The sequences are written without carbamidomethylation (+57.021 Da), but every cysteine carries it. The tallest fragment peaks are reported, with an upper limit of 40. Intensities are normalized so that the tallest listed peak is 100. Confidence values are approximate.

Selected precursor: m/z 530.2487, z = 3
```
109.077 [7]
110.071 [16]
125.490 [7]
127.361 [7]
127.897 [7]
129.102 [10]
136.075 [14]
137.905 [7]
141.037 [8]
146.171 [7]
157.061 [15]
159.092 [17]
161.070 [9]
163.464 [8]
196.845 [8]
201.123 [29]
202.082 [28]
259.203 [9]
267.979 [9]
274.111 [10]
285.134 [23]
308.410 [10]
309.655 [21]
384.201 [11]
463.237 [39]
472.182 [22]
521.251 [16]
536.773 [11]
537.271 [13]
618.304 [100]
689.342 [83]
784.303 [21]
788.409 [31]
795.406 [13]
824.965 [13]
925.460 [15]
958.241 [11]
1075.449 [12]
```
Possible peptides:
* SNEWFHVAPMNTR, probability 0.99
Formula: C70H101N21O20S | Intensity explained: 64% | Bonds covered: 7 of 12 | Species: Homo sapiens | Observed mass: 1587.724 Da | Order taken from the database: S1-N2, E3-W4, M10-R13
Labelled peaks:
- 110.071: imm. H
- 159.092: imm. W
- 202.082: b2
- 285.134: int. FH
- 309.655: y5^2
- 384.201: int. FHV
- 463.237: y8^2
- 521.251: y4
- 536.773: y9^2
- 537.271: y9^2 M+1
- 618.304: y5
- 689.342: y6
- 784.303: b6-NH3
- 788.409: y7
- 925.460: y8

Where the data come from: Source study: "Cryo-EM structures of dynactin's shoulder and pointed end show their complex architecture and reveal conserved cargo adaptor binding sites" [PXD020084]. Organism(s): Homo sapiens. Sample conditions: run type: fraction series; material: purified dynactin complex from brain; treatment: BS3 crosslinking; dose: 1.5 mM BS3; time: 2 hours crosslinking at 4 °C; extract: strong cation exchange crosslink enrichment; fraction: SCX fractions 18-19. Digestion of the proteins employed trypsin. MS instrument: Orbitrap Fusion Lumos.